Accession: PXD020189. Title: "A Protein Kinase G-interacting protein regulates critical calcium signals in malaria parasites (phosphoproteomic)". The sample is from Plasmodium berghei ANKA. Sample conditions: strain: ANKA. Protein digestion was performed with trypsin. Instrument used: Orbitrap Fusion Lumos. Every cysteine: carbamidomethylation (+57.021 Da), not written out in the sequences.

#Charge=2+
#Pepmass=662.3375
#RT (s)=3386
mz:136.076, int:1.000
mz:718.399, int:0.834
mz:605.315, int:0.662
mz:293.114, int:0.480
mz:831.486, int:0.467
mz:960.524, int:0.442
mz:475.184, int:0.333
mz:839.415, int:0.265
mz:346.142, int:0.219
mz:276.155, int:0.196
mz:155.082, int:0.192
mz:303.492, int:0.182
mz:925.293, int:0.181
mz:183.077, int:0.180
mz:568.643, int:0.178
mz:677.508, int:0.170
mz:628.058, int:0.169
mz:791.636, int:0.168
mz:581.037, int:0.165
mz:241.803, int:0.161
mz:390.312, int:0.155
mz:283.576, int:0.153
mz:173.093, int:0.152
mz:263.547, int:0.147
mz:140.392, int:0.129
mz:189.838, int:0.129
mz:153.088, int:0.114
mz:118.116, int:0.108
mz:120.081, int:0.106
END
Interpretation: EAYEIISIEEK
Chance of being right: 99%
Mass error: -0.1 ppm
Intensity explained: 63%
Source protein: Structural maintenance of chromosomes protein (PBANKA_0716000, A0A509AJX0)
Species: Plasmodium berghei
Residues the ladder does not order: E1-Y3, S7-E9, E10-K11
Assigned peaks: {"136.076": "imm Y", "173.093": "a2", "183.077": "b2-H2O", "276.155": "y2", "293.114": "int YE", "346.142": "b3-H2O", "475.184": "b4-H2O", "605.315": "y5", "718.399": "y6", "831.486": "y7", "960.524": "y8"}